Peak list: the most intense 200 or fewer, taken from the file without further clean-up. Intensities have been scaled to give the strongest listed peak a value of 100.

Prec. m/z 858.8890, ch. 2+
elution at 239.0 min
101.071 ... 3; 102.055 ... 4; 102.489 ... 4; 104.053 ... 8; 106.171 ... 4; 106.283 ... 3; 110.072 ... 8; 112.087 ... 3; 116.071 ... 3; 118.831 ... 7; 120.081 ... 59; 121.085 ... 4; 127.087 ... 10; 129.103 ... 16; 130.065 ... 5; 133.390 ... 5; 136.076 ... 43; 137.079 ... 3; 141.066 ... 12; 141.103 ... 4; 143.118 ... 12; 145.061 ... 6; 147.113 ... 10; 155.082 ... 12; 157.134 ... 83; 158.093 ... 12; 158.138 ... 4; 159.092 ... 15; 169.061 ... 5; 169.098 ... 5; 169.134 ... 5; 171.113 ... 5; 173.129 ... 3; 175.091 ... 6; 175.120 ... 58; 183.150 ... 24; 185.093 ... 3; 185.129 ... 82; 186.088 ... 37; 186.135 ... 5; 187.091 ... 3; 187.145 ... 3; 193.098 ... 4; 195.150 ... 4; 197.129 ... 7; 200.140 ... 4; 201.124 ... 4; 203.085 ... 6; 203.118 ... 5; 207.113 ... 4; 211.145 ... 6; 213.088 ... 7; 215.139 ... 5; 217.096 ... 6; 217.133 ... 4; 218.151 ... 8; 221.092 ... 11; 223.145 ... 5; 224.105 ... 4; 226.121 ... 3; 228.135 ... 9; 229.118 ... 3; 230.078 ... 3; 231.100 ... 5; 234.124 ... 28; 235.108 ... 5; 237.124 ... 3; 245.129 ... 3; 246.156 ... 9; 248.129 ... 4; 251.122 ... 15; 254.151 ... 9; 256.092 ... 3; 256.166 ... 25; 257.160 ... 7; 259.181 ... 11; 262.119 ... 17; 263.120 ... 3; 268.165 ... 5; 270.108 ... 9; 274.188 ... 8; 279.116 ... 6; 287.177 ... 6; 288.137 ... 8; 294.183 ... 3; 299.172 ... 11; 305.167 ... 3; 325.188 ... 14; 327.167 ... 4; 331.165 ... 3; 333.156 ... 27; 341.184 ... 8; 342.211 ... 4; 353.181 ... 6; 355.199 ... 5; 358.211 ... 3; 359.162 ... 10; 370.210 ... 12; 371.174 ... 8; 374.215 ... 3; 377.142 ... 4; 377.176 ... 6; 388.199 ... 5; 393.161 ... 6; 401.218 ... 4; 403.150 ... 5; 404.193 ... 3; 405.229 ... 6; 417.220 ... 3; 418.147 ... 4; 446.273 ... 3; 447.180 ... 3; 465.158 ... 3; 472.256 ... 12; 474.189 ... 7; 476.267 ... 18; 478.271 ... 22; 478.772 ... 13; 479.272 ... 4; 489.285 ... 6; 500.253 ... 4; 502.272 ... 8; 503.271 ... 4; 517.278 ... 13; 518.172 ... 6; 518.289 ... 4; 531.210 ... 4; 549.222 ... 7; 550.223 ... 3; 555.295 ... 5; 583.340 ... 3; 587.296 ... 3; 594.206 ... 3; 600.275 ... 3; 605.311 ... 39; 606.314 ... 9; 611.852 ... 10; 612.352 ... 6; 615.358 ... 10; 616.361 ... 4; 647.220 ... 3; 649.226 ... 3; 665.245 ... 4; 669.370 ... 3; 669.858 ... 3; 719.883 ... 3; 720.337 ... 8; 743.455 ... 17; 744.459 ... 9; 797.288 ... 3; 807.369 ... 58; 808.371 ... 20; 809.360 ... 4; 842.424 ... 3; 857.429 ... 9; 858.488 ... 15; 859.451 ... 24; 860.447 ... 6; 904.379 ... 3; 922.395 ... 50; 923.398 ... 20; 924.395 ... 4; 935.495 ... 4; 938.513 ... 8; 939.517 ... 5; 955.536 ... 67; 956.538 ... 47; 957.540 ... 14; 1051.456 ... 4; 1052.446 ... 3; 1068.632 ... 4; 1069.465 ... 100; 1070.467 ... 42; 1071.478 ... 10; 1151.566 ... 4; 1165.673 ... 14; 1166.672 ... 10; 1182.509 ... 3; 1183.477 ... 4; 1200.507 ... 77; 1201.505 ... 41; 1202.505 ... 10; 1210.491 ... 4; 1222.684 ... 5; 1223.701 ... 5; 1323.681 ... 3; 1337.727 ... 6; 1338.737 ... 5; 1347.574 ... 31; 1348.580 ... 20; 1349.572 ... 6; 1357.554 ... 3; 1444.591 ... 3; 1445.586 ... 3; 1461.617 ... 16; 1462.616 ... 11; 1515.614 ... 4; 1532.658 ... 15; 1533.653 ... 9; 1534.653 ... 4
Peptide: ALANFMFDSDEAMVR (very high)
Mods: none | Chemical formula: C74H113N19O24S2 | Calculated monoisotopic mass: 1715.7647 Da | Precursor mass error: -0.7 ppm | Intensity explained: 55% | Bonds covered: 13 of 14 | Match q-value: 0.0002 | Order not shown by the fragments: A1-L2
Peak labels: y1 175.120, y2 274.188, y3 405.229, y4 476.267, y5 605.311, y6 720.337, y7 807.369, y8 922.395, y9 1069.465, y10 1200.507, y11 1347.574, y12 1461.617, y13 1532.658, b2 185.129, b3 256.166, b4 370.210, b5 517.278, y1-17 158.093, y2-17 257.160, y3-17 388.199, y5-18 587.296, y8-18 904.379, y9-18 1051.456, y9-17 1052.446, y10-17 1183.477, y12-17 1444.591, b4-17 353.181, b5-17 500.253, a2 157.134, a5 489.285, internal-AM-28 175.091, internal-AN 186.088, internal-AM 203.085, internal-NF-28 234.124, internal-FM-28 251.122, internal-NF 262.119, internal-FM 279.116, internal-LAN 299.172, internal-ANF 333.156, internal-NFM 393.161, internal-SDEA 403.150, immonium E 102.055, immonium M 104.053, immonium R-17 112.087, immonium F 120.081, immonium F M+1 121.085, a2 M+1 158.138, internal-AN M+1 187.091, internal-NF M+1 263.120, y5 M+1 606.314, y7 M+1 808.371, y8 M+1 923.398, y8 M+2 924.395, y9 M+1 1070.467, y9 M+2 1071.478, y10 M+1 1201.505, y10 M+2 1202.505, y11 M+1 1348.580, y11 M+2 1349.572, y12-17 M+1 1445.586, y12 M+1 1462.616, y13 M+1 1533.653, y13 M+2 1534.653

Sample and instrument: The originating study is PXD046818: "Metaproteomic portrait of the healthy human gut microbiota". Protease: trypsin. The instrument in this experiment was orbitrap; ions were fragmented by HCD.